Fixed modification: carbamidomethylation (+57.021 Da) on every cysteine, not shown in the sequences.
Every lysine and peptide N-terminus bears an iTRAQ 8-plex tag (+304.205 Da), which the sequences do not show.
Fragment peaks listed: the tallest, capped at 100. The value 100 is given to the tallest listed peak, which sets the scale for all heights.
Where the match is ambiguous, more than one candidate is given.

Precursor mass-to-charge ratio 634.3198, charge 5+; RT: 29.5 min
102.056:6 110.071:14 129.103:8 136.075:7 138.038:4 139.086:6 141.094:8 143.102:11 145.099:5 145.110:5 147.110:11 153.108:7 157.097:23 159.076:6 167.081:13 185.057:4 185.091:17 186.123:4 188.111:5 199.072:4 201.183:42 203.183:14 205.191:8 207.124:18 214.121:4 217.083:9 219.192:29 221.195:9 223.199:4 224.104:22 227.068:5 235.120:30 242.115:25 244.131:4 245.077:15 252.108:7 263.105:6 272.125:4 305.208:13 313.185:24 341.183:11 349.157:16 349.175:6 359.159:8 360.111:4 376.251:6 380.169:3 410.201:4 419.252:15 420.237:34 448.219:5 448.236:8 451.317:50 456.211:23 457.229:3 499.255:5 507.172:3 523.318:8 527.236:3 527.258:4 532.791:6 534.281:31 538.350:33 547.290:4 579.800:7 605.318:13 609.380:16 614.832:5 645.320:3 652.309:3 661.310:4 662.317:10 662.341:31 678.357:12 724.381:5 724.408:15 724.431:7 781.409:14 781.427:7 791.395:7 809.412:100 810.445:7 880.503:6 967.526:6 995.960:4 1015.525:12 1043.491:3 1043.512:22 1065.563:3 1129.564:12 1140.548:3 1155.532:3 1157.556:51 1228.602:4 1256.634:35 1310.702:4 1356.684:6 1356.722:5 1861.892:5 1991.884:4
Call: N[Deamidated]NAGFPHNVVFDEDEIPSGVDASK
ID confidence: 0.55
Close rivals: NN[Deamidated]AGFPHNVVFDEDEIPSGVDASK [0.40]
Neutral mass: 3166.563 Da
Peak annotations, taking the likeliest candidate: y1 +K (451.317) | y2 +S (538.350) | y3 +A (609.380) | y4 +D (724.408) | y6 +GV (880.503) | y7 +S (967.526) | y8++ +P (532.791) | b1 +N[Deamidated] (420.237) | b2 +N (534.281) | b3 +A (605.318) | b4 +G (662.341) | b5 +F (809.412) | b7 +PH (1043.512) | b8 +N (1157.556) | b9 +V (1256.634) | b10++ +V (678.357) | b14 (1861.892) | b15++ +E (995.960) | b4-NH3 (645.320) | b5-H2O (791.395) | b8-NH3 (1140.548) | b16-H2O++ (1043.491) | a5 (781.409) | a7 (1015.525) | a8 (1129.564) | int(GV-CO) (129.103) | int(GV) (157.097) | int(AS) (159.076) | int(PS-H2O) (167.081) | int(PS) (185.091) | int(PH-CO) (207.124) | int(DE-CO) (217.083) | int(PH) (235.120) | int(DE) (245.077) | int(HN) (252.108) | int(GVD) (272.125) | int(NVV) (313.185) | int(PSGV) (341.183) | int(PSGVD) (456.211) | int(FDED) (507.172) | imm. H (110.071)

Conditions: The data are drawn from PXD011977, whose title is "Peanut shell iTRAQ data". Sample from Arachis hypogaea. Experimental condition: run type: fraction series; material: shell; extract: high-pH reversed-phase peptide fraction; itraq channels: mixed treatment conditions. Cleaved with trypsin. Data acquired on TripleTOF 5600.